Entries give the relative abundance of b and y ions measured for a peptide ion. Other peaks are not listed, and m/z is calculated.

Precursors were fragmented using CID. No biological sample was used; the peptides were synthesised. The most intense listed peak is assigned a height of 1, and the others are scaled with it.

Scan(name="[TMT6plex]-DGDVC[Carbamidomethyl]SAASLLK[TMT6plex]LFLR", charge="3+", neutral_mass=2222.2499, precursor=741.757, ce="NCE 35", peak_list=[
    (288.20,0.02,"y(2)"),
    (345.20,0.09,"b(1)"),
    (402.22,0.03,"b(2)"),
    (435.27,0.05,"y(3)"),
    (453.31,0.02,"y(5)²⁺"),
    (509.85,0.05,"y(6)²⁺"),
    (517.25,0.65,"b(3)"),
    (548.36,0.09,"y(4)"),
    (566.39,0.04,"y(7)²⁺"),
    (609.91,0.10,"y(8)²⁺"),
    (616.31,0.17,"b(4)"),
    (645.43,0.07,"y(9)²⁺"),
    (680.95,0.06,"y(10)²⁺"),
    (724.46,0.07,"y(11)²⁺"),
    (776.34,0.09,"b(5)"),
    (804.48,0.16,"y(12)²⁺"),
    (838.46,0.39,"b(12)²⁺"),
    (854.01,1.00,"y(13)²⁺"),
    (863.38,0.08,"b(6)"),
    (895.00,0.21,"b(13)²⁺"),
    (905.61,0.14,"y(5)"),
    (911.53,0.04,"y(14)²⁺"),
    (934.41,0.08,"b(7)"),
    (940.04,0.42,"y(15)²⁺"),
    (968.53,0.29,"b(14)²⁺"),
    (1005.45,0.07,"b(8)"),
    (1018.70,0.17,"y(6)"),
    (1025.08,0.46,"b(15)²⁺"),
    (1092.48,0.04,"b(9)"),
    (1131.78,0.06,"y(7)"),
    (1205.57,0.02,"b(10)"),
    (1218.81,0.09,"y(8)"),
    (1289.85,0.06,"y(9)"),
    (1318.65,0.02,"b(11)"),
    (1360.89,0.03,"y(10)"),
    (1447.92,0.03,"y(11)"),
    (1607.95,0.01,"y(12)")
])

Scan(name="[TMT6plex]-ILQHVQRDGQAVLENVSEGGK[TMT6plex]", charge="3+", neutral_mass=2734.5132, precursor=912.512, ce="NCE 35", peak_list=[
    (343.25,0.39,"b(1)"),
    (376.28,0.33,"y(1)"),
    (433.30,0.11,"y(2)"),
    (456.34,0.09,"b(2)"),
    (474.80,0.07,"b(6)²⁺"),
    (490.32,0.52,"y(3)"),
    (552.85,0.13,"b(7)²⁺"),
    (584.40,0.20,"b(3)"),
    (610.36,0.63,"b(8)²⁺"),
    (619.36,0.28,"y(4)"),
    (630.85,0.02,"y(10)²⁺"),
    (638.87,0.11,"b(9)²⁺"),
    (666.37,0.04,"y(11)²⁺"),
    (702.90,0.39,"b(10)²⁺"),
    (706.39,0.96,"y(5)"),
    (721.46,0.22,"b(4)"),
    (730.40,0.15,"y(12)²⁺"),
    (738.42,0.33,"b(11)²⁺"),
    (758.91,0.04,"y(13)²⁺"),
    (787.95,0.65,"b(12)²⁺"),
    (805.46,0.30,"y(6)"),
    (816.43,0.02,"y(14)²⁺"),
    (820.52,0.15,"b(5)"),
    (844.49,0.59,"b(13)²⁺"),
    (894.48,0.37,"y(15)²⁺"),
    (919.50,0.26,"y(7)"),
    (948.58,0.09,"b(6)"),
    (958.51,0.17,"y(16)²⁺"),
    (966.04,1.00,"b(15)²⁺"),
    (1008.04,0.17,"y(17)²⁺"),
    (1015.57,0.89,"b(16)²⁺"),
    (1048.55,0.24,"y(8)"),
    (1059.09,0.09,"b(17)²⁺"),
    (1076.57,0.26,"y(18)²⁺"),
    (1104.68,0.04,"b(7)"),
    (1123.61,0.30,"b(18)²⁺"),
    (1140.60,0.20,"y(19)²⁺"),
    (1152.12,0.15,"b(19)²⁺"),
    (1161.63,0.24,"y(9)"),
    (1180.63,0.20,"b(20)²⁺"),
    (1197.14,0.28,"y(20)²⁺"),
    (1219.71,0.09,"b(8)"),
    (1260.70,0.09,"y(10)"),
    (1276.73,0.02,"b(9)"),
    (1331.74,0.04,"y(11)"),
    (1404.79,0.02,"b(10)"),
    (1475.83,0.04,"b(11)"),
    (1516.82,0.17,"y(13)"),
    (1574.90,0.02,"b(12)")
])

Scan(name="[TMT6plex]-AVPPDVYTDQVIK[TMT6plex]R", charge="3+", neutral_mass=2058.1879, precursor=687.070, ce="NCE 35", peak_list=[
    (301.21,0.20,"b(1)"),
    (372.77,0.08,"y(4)²⁺"),
    (400.28,0.28,"b(2)"),
    (436.80,0.29,"y(5)²⁺"),
    (494.31,0.02,"y(6)²⁺"),
    (532.38,0.02,"y(2)"),
    (544.83,0.02,"y(7)²⁺"),
    (626.37,0.03,"y(8)²⁺"),
    (645.46,0.03,"y(3)"),
    (675.90,0.38,"y(9)²⁺"),
    (709.41,0.20,"b(5)"),
    (733.41,0.07,"y(10)²⁺"),
    (744.53,0.02,"y(4)"),
    (781.94,0.10,"y(11)²⁺"),
    (808.48,0.09,"b(6)"),
    (830.47,1.00,"y(12)²⁺"),
    (872.59,0.06,"y(5)"),
    (880.00,0.13,"y(13)²⁺"),
    (943.05,0.12,"b(13)²⁺"),
    (971.54,0.03,"b(7)"),
    (987.61,0.02,"y(6)"),
    (1072.59,0.01,"b(8)"),
    (1088.66,0.02,"y(7)"),
    (1187.61,0.08,"b(9)"),
    (1251.73,0.02,"y(8)")
])

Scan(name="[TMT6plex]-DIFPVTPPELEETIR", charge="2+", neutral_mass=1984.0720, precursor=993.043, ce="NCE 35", peak_list=[
    (345.20,0.38,"b(1)"),
    (389.25,0.03,"y(3)"),
    (458.28,0.42,"b(2)"),
    (518.29,0.07,"y(4)"),
    (542.29,0.02,"y(9)²⁺"),
    (605.35,0.68,"b(3)"),
    (647.34,0.01,"y(5)"),
    (702.40,0.09,"b(4)"),
    (760.42,0.14,"y(6)"),
    (801.47,0.24,"b(5)"),
    (889.46,0.02,"y(7)"),
    (902.52,0.33,"b(6)"),
    (1083.57,0.83,"y(9)"),
    (1184.62,0.27,"y(10)"),
    (1225.67,0.04,"b(9)"),
    (1283.68,0.08,"y(11)"),
    (1338.75,0.02,"b(10)"),
    (1380.74,1.00,"y(12)"),
    (1467.79,0.04,"b(11)"),
    (1527.81,0.31,"y(13)"),
    (1596.84,0.03,"b(12)"),
    (1640.89,0.10,"y(14)"),
    (1810.97,0.02,"b(14)")
])

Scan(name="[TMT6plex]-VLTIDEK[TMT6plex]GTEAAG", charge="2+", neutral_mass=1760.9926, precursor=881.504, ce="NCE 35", peak_list=[
    (329.24,0.09,"b(1)"),
    (442.32,0.11,"b(2)"),
    (496.27,0.01,"y(8)²⁺"),
    (505.23,0.01,"y(6)"),
    (543.37,0.10,"b(3)"),
    (553.78,0.03,"y(9)²⁺"),
    (610.32,0.03,"y(10)²⁺"),
    (629.39,0.11,"b(7)²⁺"),
    (656.45,0.08,"b(4)"),
    (657.91,0.09,"b(8)²⁺"),
    (660.85,0.02,"y(11)²⁺"),
    (708.43,0.19,"b(9)²⁺"),
    (717.39,0.06,"y(12)²⁺"),
    (771.48,0.39,"b(5)"),
    (772.95,0.54,"b(10)²⁺"),
    (808.47,0.71,"b(11)²⁺"),
    (843.99,1.00,"b(12)²⁺"),
    (862.48,0.09,"y(7)"),
    (900.52,0.09,"b(6)"),
    (991.53,0.26,"y(8)"),
    (1106.55,0.10,"y(9)"),
    (1219.64,0.07,"y(10)"),
    (1257.78,0.02,"b(7)"),
    (1320.68,0.09,"y(11)"),
    (1433.77,0.09,"y(12)")
])

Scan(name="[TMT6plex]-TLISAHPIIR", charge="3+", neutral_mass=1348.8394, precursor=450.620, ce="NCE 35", peak_list=[
    (175.12,0.03,"y(1)"),
    (249.67,0.07,"y(4)²⁺"),
    (288.20,0.03,"y(2)"),
    (318.20,0.10,"y(5)²⁺"),
    (331.22,0.01,"b(1)"),
    (353.72,0.01,"y(6)²⁺"),
    (397.24,0.03,"y(7)²⁺"),
    (401.29,0.04,"y(3)"),
    (426.76,0.40,"b(6)²⁺"),
    (444.30,0.02,"b(2)"),
    (475.29,0.02,"b(7)²⁺"),
    (498.34,1.00,"y(4)"),
    (531.83,0.02,"b(8)²⁺"),
    (557.39,0.05,"b(3)"),
    (588.37,0.02,"b(9)²⁺"),
    (635.40,0.06,"y(5)"),
    (644.42,0.07,"b(4)"),
    (706.44,0.01,"y(6)"),
    (715.46,0.46,"b(5)"),
    (793.47,0.02,"y(7)"),
    (852.51,0.03,"b(6)")
])

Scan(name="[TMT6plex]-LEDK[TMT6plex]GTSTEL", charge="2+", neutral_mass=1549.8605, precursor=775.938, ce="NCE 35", peak_list=[
    (343.25,0.06,"b(1)"),
    (472.30,0.16,"b(2)"),
    (501.31,0.05,"b(5)²⁺"),
    (551.83,0.10,"b(6)²⁺"),
    (587.32,0.70,"b(3)"),
    (595.35,0.11,"b(7)²⁺"),
    (604.81,0.02,"y(9)²⁺"),
    (645.87,0.17,"b(8)²⁺"),
    (710.39,1.00,"b(9)²⁺"),
    (944.58,0.03,"b(4)"),
    (964.55,0.55,"y(7)"),
    (1001.60,0.01,"b(5)"),
    (1079.58,0.09,"y(8)"),
    (1208.62,0.08,"y(9)")
])

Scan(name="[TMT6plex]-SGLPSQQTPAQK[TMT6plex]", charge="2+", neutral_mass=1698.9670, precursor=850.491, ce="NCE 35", peak_list=[
    (317.20,0.08,"b(1)"),
    (374.22,0.28,"b(2)"),
    (376.28,0.15,"y(1)"),
    (487.31,0.62,"b(3)"),
    (504.33,0.10,"y(2)"),
    (575.37,0.04,"y(3)"),
    (584.36,0.02,"b(4)"),
    (607.34,0.06,"y(9)²⁺"),
    (663.88,0.01,"y(10)²⁺"),
    (671.39,0.10,"b(5)"),
    (672.42,0.88,"y(4)"),
    (773.47,0.26,"y(5)"),
    (799.45,0.13,"b(6)"),
    (901.53,0.11,"y(6)"),
    (927.51,0.23,"b(7)"),
    (1028.56,0.36,"b(8)"),
    (1029.59,0.17,"y(7)"),
    (1116.62,0.06,"y(8)"),
    (1196.65,0.13,"b(10)"),
    (1213.67,1.00,"y(9)"),
    (1324.71,0.10,"b(11)"),
    (1326.76,0.03,"y(10)"),
    (1383.78,0.06,"y(11)")
])

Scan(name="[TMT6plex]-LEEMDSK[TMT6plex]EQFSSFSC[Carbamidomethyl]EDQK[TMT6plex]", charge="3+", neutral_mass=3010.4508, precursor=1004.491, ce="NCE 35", peak_list=[
    (343.25,0.06,"b(1)"),
    (376.28,0.45,"y(1)"),
    (472.30,0.14,"b(2)"),
    (498.24,0.02,"y(6)²⁺"),
    (504.33,0.43,"y(2)"),
    (601.34,0.12,"b(3)"),
    (615.29,0.04,"y(8)²⁺"),
    (619.36,0.12,"y(3)"),
    (646.35,0.14,"b(7)²⁺"),
    (658.80,0.06,"y(9)²⁺"),
    (710.87,0.33,"b(8)²⁺"),
    (732.38,0.06,"b(4)"),
    (748.40,0.08,"y(4)"),
    (774.90,0.22,"b(9)²⁺"),
    (847.41,0.69,"b(5)"),
    (848.44,0.55,"b(10)²⁺"),
    (891.95,0.27,"b(11)²⁺"),
    (908.43,0.16,"y(5)"),
    (934.44,0.10,"b(6)"),
    (935.47,0.20,"b(12)²⁺"),
    (1009.00,0.08,"b(13)²⁺"),
    (1039.52,0.06,"y(13)²⁺"),
    (1052.52,0.04,"b(14)²⁺"),
    (1083.03,0.53,"y(14)²⁺"),
    (1132.53,0.08,"b(15)²⁺"),
    (1140.55,0.06,"y(15)²⁺"),
    (1142.53,0.10,"y(7)"),
    (1197.06,0.24,"b(16)²⁺"),
    (1206.07,0.14,"y(16)²⁺"),
    (1229.57,0.16,"y(8)"),
    (1254.57,1.00,"b(17)²⁺"),
    (1270.59,0.24,"y(17)²⁺"),
    (1291.70,0.04,"b(7)"),
    (1316.60,0.18,"y(9)"),
    (1318.60,0.18,"b(18)²⁺"),
    (1335.11,0.20,"y(18)²⁺"),
    (1420.74,0.12,"b(8)"),
    (1463.67,0.12,"y(10)"),
    (1548.80,0.02,"b(9)"),
    (1591.73,0.06,"y(11)"),
    (1720.77,0.04,"y(12)")
])